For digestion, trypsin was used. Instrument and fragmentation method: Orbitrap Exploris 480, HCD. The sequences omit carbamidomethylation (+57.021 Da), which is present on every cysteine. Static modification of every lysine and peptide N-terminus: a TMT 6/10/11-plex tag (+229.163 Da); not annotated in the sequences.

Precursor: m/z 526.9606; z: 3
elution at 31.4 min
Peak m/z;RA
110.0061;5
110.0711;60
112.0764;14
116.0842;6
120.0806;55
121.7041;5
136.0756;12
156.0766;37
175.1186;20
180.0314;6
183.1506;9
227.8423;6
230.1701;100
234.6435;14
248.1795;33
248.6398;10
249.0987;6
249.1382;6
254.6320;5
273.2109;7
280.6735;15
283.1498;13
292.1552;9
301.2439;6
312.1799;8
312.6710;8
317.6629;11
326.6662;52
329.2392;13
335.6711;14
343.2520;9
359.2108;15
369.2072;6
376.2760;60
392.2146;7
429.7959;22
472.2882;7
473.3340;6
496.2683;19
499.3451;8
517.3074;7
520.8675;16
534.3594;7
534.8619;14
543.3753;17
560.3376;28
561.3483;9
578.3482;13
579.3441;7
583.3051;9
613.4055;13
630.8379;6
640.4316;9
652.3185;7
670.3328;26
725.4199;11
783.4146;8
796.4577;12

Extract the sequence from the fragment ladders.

The precursor ion (m/z 526.9606, charge 3+) has a neutral mass of 1577.860 Da.

Reading from the C-terminal end, the y series starts at water plus a proton (19.018):
y1 376.2760: +357.2582 = K(+229.16)
y(n) 578.3482: +202.0722 = possibly A + M, or D + S
y(n) 725.4199: +147.0717 = F
y(n) 796.4577: +71.0378 = A
Final y -> MH+: 782.41 = a stretch that the mass alone does not identify

b ions read from the N-terminal end; the starting point is a proton (1.007):
b1 359.2108: +358.2035 = E with the terminal +229.16
b2 496.2683: +137.0575 = H
b3 583.3051: +87.0368 = S
b4 670.3328: +87.0277 = S
b5 783.4146: +113.0818 = L/I

Reading, N- to C-terminus: EHSSLAF[202.0722 Da]K (unresolved stretches are given as masses). Any L could be I.

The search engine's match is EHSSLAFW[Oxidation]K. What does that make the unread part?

W[Oxidation] weighs 202.074, for the gap of 202.0722.
Peptide mass: 1577.861 Da (calculated).

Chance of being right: 0.90
Explained peaks:
110.0711 imm(H)
120.0806 imm(F)
230.1701 intact tag
248.6398 b(2) 2+
283.1498 b(3)-H2O 2+
292.1552 b(3) 2+
326.6662 b(4)-H2O 2+
335.6711 b(4) 2+
359.2108 b(1)
376.2760 y(1)
392.2146 b(5) 2+
496.2683 b(2)
560.3376 y(2)-H2O
578.3482 y(2)
583.3051 b(3)
652.3185 b(4)-H2O
670.3328 b(4)
725.4199 y(3)
783.4146 b(5)
796.4577 y(4)